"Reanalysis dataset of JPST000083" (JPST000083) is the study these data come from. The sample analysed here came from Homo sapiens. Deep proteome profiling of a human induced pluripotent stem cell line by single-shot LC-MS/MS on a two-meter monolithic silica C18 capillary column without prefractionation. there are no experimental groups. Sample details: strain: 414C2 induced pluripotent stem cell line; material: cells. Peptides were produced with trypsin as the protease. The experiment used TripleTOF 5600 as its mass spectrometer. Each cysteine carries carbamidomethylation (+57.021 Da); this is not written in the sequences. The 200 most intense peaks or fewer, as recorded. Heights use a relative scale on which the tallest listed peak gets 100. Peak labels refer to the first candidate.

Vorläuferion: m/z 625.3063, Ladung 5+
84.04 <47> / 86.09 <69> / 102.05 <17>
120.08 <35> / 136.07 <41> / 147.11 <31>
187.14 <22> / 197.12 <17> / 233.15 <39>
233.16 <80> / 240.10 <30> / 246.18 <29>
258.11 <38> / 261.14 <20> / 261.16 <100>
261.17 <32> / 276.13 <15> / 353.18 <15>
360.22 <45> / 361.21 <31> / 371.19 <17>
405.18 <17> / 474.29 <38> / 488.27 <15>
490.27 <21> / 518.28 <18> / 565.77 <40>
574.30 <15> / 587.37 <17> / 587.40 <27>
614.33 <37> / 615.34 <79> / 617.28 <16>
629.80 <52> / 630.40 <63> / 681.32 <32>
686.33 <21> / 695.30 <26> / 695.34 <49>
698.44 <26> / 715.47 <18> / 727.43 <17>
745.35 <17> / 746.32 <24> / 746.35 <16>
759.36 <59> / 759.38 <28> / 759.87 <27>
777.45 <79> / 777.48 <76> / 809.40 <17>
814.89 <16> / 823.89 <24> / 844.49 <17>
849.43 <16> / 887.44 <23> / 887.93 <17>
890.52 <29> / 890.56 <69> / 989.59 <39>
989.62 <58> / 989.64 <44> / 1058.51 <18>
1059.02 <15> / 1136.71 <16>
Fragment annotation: y2 +VK at 246.18 | y3 +D at 361.21 | y4 +L at 474.29 | y5 +L at 587.37 | y7 +EQ at 844.49 | b5 at 617.28 | b6 +E at 746.32 | b9^2 +IRD at 565.77 | b10^2 +Q at 629.80 | b11^2 +M at 695.30 | b12^2 +Q at 759.36 | b12^2 isotope at 759.87
Candidate sequences: {"EREMAEIRDQMQQQLNDYEQLLDVK": "fairly confident, 90%"}
Mods: none | Theoretical neutral mass: 3121.4808 Da | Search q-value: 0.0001 | Measured neutral mass: 3121.495 Da